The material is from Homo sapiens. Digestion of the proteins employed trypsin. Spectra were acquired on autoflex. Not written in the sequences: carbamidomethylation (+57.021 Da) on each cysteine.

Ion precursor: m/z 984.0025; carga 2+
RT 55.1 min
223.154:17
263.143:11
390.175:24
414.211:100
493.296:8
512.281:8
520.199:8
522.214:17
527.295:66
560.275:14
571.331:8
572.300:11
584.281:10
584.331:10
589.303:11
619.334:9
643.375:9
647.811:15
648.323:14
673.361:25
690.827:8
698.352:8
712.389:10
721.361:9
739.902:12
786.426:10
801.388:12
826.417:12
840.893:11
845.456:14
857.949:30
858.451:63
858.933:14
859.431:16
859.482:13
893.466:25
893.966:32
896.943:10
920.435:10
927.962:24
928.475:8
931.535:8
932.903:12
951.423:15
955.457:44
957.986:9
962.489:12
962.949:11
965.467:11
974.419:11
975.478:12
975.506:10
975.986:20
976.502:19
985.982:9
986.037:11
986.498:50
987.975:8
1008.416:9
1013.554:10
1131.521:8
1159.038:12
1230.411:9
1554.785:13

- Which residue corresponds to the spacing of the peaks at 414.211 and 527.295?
  Difference 113.084, in line with leucine or isoleucine (L/I) (residue mass 113.084).

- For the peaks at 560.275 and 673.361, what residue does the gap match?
  A residue mass of 113.084, that of leucine or isoleucine (L/I), matches the observed gap of 113.086.

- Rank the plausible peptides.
  IHYIGQNEPELLVAHAY
P(correct): 0.99

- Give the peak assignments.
  223.15  a2
390.18  y3
414.21  b3
527.30  b4
560.28  y5
673.36  y6
712.39  b6
826.42  b7
857.95  b15²⁺
858.93  y15²⁺
859.43  y15²⁺ M+1
893.47  b16²⁺
893.97  b16²⁺ M+1
955.46  b8
975.48  precursor-NH3²⁺
975.99  precursor-NH3²⁺ M+1

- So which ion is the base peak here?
  m/z 414.211 is labelled b3, which refers to the first 3 residues (IHY), charge 1+.

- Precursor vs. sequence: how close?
  The expected m/z is 984.0047, making the error -2.2 ppm.

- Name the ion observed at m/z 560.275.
  The annotation at m/z 560.275 is y5, which stands for the last 5 residues (VAHAY), charge 1+.

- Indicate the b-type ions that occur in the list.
  b3, b4, b6, b7, b8, b15 and b16.